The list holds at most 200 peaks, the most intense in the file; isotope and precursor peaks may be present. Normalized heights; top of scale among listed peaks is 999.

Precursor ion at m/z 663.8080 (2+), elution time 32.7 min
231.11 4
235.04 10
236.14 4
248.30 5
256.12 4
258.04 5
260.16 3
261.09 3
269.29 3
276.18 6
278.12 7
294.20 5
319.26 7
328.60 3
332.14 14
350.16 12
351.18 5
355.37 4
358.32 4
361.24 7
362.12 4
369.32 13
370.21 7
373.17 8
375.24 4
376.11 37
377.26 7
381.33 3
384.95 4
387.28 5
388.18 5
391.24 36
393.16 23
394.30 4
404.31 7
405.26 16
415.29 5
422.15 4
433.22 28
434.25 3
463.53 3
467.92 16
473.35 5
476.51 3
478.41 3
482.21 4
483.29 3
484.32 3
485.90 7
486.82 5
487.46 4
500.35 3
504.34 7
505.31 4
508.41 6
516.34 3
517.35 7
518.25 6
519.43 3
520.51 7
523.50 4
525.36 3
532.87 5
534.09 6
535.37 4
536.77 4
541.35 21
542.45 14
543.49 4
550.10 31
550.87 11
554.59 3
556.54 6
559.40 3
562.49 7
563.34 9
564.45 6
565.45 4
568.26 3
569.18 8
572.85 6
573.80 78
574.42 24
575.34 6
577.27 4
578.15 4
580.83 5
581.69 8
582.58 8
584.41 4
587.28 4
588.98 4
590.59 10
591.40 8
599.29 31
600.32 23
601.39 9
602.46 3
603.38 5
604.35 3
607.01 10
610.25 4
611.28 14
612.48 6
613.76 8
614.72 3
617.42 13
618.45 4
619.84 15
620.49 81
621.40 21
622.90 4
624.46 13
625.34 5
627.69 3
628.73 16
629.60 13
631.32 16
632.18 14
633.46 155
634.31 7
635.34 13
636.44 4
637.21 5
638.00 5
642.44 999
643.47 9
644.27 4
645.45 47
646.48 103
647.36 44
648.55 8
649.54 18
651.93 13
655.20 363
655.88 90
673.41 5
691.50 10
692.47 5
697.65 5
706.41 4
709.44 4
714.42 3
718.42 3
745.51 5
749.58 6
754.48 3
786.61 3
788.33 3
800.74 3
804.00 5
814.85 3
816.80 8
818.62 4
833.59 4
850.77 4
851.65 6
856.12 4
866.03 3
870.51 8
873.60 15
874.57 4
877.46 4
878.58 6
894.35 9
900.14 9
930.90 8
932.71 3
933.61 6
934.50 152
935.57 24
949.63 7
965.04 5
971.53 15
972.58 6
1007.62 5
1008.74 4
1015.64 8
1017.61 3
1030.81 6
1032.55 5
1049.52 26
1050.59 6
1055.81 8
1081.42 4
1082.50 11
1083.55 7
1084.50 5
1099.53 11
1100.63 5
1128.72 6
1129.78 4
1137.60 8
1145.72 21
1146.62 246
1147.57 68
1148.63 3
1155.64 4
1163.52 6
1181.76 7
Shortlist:
  [Carbamyl]-HPDPQFEGQTK | 90%
Calculated mass: 1325.6000 Da | Precursor mass error: +1.1 ppm | Intensity explained: 26% | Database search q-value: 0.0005 | Protein: DNA gyrase subunit B (gyrB, P05652) | Location: 331-341 | Organism: Bacillus subtilis | Measured neutral mass: 1325.601 Da | Residues whose order the peaks leave open: P4-E7, G8-K11
Fragment assignments:
393.16,b(3)
394.30,b(3) M+1
433.22,y(4)
434.25,y(4) M+1
573.80,y(10)^2
655.20,precursor-H2O^2
934.50,y(8)
935.57,y(8) M+1
1049.52,y(9)
1050.59,y(9) M+1
1146.62,y(10)
1147.57,y(10) M+1

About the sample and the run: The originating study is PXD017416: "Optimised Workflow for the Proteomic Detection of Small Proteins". Sample from Bacillus subtilis subsp. subtilis str. 168. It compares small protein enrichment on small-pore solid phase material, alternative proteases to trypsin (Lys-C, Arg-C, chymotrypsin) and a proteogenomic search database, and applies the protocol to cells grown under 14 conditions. The sample: strain: 168 trp+; material: cells; extract: Lys-C digest; method: LTQ Orbitrap Elite, CID. The digestion used trypsin. Dissociation method: CID. Fragments were measured at unit resolution, so match them within 0.5 m/z.